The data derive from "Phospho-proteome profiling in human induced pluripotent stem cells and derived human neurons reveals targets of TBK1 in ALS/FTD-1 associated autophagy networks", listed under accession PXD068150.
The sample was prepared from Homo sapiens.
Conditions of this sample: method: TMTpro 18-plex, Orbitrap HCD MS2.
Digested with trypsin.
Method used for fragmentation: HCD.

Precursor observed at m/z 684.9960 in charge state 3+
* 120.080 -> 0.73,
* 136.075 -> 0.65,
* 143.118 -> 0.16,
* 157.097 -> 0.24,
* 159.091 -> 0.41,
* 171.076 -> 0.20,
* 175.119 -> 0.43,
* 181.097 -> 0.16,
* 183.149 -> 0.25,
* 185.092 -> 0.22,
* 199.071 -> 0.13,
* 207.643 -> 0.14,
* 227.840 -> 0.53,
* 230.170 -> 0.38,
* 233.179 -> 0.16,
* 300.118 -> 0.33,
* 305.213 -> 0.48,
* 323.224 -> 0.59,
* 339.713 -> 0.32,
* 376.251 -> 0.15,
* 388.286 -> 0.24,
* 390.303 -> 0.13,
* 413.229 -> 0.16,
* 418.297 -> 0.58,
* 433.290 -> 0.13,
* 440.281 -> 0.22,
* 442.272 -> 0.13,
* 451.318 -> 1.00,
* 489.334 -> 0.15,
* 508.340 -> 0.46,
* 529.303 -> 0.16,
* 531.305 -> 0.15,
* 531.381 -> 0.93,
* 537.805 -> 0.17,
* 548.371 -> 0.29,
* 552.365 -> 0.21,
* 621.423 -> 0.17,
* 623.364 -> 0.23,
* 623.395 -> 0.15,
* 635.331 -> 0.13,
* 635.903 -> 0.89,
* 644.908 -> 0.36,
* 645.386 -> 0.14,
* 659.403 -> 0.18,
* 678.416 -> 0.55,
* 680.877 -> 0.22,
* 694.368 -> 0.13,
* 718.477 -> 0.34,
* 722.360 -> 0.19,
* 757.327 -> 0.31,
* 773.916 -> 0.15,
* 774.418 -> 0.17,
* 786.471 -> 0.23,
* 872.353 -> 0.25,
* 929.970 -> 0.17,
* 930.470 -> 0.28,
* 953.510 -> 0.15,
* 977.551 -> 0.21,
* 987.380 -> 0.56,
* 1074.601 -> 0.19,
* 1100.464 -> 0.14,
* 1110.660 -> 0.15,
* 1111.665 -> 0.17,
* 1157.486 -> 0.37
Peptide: [TMTpro]-LLM[Oxidation]M[Oxidation]AGIDDC[Carbamidomethyl]YTSAR
Confidence in the match: 0.99
PTMs: a TMTpro tag on the N-terminus, oxidation on M3, oxidation on M4 and carbamidomethylation on C10
Formula: C79[13C]7H142N20[15N]2O29S3
Calculated monoisotopic mass: 2051.9651 Da
Intensity explained: 29%
Cleavages seen: 9 of 14
Protein match: Small ribosomal subunit protein uS5 (RPS2, P15880)
Location: 213-227
Protein's organism: Homo sapiens
Measured neutral mass: 2051.966 Da
Residues the ladder does not order: M4-A5, C10-A14
Fragment ions:
  175.119 y1
  757.327 y6
  872.353 y7
  987.380 y8
  1100.464 y9
  1157.486 y10
  418.297 b1
  531.381 b2
  678.416 b3
  953.510 b6
  390.303 a1
  136.075 immonium Y
  305.213 cleaved tag